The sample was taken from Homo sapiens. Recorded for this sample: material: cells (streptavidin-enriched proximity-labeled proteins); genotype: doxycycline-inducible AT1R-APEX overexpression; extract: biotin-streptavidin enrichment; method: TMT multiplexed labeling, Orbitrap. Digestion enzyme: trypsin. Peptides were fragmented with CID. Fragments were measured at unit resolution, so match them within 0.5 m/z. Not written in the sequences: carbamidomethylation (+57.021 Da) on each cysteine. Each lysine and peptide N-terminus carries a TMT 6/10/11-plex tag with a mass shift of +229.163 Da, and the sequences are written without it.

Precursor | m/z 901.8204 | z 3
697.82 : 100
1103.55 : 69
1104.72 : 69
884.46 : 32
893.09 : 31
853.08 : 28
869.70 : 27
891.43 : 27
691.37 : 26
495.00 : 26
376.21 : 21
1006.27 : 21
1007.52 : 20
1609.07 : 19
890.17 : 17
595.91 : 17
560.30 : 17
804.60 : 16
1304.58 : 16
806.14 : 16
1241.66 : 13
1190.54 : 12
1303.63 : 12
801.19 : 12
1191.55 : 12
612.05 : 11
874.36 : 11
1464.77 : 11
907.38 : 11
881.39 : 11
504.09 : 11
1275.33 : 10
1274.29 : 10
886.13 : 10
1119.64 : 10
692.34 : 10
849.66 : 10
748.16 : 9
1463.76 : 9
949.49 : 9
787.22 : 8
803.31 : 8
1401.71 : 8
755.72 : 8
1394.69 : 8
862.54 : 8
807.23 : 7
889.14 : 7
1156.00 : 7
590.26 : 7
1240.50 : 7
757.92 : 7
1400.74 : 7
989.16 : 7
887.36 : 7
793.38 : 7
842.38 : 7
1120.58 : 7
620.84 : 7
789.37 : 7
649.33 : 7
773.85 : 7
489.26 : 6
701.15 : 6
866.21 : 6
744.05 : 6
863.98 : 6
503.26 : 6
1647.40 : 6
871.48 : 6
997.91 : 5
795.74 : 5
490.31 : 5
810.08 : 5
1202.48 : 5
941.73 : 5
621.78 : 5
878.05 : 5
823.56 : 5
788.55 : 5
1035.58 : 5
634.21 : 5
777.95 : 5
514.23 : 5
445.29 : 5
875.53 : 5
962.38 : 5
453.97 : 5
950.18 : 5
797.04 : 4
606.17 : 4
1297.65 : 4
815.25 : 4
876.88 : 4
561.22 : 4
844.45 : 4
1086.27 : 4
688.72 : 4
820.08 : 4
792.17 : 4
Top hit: ATTMGDTVLAICHPDSITTIK (very high)
Modified residues: only the fixed ones
Elemental formula: C111[13C]8H201N27[15N]2O37S2
Calculated mass: 2702.4389 Da
Share of listed intensity explained: 30%
Cleavages seen: 14 of 20
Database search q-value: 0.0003
Taxon: Homo sapiens
Neutral mass: 2702.439 Da
Stretches of unproven order: A1-T3, G5-D6, V8-L9, P14-D15, I17-T18
Fragment assignments: y8 (1103.55), y6 (891.43), y4 or b5 (691.37), y1 (376.21), b8 or y7 (1006.27), b10 2+ (595.91), y5 (804.60), b6 (806.14), b10 (1190.54), b11 (1303.63), b13 2+ (801.19), b7 (907.38), b9 (1119.64), y13 2+ or b14 2+ (849.66), b12 (1463.76), y15 2+ (949.49), b6 isotope (807.23), y3 (590.26), y9 (1240.50), y10 (1400.74), b9 isotope (1120.58), y2 (489.26), b3 (503.26), y17 2+ (1035.58), b4 (634.21)